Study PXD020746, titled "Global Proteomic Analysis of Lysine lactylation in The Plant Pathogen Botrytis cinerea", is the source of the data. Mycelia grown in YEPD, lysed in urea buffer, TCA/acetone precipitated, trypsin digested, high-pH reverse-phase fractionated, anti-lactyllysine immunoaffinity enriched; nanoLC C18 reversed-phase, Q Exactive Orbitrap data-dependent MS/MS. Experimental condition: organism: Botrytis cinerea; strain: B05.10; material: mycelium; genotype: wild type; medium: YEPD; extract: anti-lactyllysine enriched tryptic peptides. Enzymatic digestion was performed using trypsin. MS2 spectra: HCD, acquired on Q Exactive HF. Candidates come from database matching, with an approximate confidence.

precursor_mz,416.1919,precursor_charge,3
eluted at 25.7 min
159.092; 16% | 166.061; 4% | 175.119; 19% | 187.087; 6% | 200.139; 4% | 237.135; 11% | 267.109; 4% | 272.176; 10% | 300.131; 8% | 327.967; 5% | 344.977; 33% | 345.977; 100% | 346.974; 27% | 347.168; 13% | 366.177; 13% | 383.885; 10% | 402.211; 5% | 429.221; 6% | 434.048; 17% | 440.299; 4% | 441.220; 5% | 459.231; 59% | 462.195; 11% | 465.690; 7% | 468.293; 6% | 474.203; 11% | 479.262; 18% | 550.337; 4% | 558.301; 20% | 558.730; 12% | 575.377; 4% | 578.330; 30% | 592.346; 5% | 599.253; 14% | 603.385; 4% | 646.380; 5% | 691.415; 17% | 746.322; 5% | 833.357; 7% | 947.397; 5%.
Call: LWNSFHDGDR
Assignment confidence: 0.99
Molecular formula: C55H75N17O17; Theoretical neutral mass: 1245.5527 Da; Bond coverage: 7 of 9; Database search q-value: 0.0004; Observed mass: 1245.554 Da
Annotation: 159.092 imm. W, 175.119 y1, 272.176 a2, 300.131 y5 2+, 347.168 y3, 462.195 y4, 465.690 y8-NH3 2+, 474.203 y8 2+, 558.730 y9-NH3 2+, 599.253 y5, 746.322 y6, 833.357 y7, 947.397 y8